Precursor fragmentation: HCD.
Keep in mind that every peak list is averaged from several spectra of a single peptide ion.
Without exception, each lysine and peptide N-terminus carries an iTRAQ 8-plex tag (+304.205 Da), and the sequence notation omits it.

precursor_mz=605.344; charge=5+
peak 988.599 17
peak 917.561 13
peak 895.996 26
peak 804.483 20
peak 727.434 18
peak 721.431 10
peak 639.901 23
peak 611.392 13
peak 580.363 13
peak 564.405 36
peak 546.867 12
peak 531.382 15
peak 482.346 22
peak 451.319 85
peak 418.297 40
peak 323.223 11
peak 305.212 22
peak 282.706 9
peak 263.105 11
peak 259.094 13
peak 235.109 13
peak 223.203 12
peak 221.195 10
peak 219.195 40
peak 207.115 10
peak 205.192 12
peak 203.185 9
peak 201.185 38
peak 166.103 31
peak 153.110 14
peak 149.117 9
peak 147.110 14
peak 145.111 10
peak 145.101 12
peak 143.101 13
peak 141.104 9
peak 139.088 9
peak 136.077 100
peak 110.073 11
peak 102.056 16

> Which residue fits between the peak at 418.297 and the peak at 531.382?
Taking the difference yields 113.085, in agreement with leucine or isoleucine (L/I), residue mass 113.084.

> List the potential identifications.
LLKEEGYSFDFAYTSVLK (prob. 99%)

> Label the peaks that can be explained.
102.056: imm(E), 136.077: imm(Y), 207.115: int SF-CO, 235.109: int SF, 259.094: int EE, 263.105: int FD, 282.706: y2++, 305.212: intact tag, 418.297: b1, 451.319: y1, 482.346: b3++, 531.382: b2, 546.867: b4++, 564.405: y2, 611.392: b5++, 639.901: b6++, 721.431: b7++, 804.483: int LKEE, 895.996: b10++

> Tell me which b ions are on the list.
b1, b2, b3, b4, b5, b6, b7 and b10.

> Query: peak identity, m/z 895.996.
The ion at m/z 895.996 is b10++, corresponding to the first 10 residues (LLKEEGYSFD), charge 2+.

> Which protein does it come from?
2,3-bisphosphoglycerate-dependent phosphoglycerate mutase (gpmA, P62707), residues 44 to 61.

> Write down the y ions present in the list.
y1 and y2.